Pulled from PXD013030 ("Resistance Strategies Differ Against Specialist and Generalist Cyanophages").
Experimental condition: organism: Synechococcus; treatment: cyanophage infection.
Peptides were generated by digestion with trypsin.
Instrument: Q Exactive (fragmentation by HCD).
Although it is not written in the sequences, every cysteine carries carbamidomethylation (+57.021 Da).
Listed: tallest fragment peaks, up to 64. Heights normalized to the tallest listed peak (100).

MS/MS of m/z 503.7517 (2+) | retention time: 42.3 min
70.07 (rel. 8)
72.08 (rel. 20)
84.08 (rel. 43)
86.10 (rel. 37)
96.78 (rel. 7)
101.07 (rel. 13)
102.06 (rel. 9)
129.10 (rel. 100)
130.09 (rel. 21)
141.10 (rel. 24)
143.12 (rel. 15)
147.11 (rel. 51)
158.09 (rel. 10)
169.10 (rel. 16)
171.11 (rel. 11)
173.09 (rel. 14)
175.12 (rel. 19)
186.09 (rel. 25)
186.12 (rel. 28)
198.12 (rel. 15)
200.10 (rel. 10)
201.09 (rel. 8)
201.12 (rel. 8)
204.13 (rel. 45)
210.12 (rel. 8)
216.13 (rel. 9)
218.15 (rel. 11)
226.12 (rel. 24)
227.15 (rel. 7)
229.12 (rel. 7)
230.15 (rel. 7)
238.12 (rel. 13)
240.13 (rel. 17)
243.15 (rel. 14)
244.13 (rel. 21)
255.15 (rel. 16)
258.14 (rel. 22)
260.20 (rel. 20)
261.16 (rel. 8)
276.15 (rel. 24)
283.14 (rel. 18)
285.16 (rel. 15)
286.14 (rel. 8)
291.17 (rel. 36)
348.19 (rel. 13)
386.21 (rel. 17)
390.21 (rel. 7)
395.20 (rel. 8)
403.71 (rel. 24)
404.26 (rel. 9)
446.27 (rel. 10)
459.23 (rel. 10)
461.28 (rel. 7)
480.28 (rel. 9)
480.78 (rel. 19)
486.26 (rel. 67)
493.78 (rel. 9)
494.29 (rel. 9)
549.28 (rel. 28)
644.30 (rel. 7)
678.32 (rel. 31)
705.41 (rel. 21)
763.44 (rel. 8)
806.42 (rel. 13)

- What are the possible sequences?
  AEKEYPNR
Confidence in the match: 98%
Other possibilities: none found

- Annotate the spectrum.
  84.08 immonium K-17; 678.32 y_5; 549.28 y_4; 403.71 y_6^2; 175.12 y_1; 386.21 y_3; 173.09 a_2; 806.42 y_6; 158.09 y_1-17; 459.23 y_7-18^2; 102.06 immonium E; 395.20 y_6-17^2; 201.09 b_2; 70.07 immonium P

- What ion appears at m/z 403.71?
  mz=403.71; ion=y_6^2; description=the last 6 residues (KEYPNR), charge 2+

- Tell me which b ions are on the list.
  b2.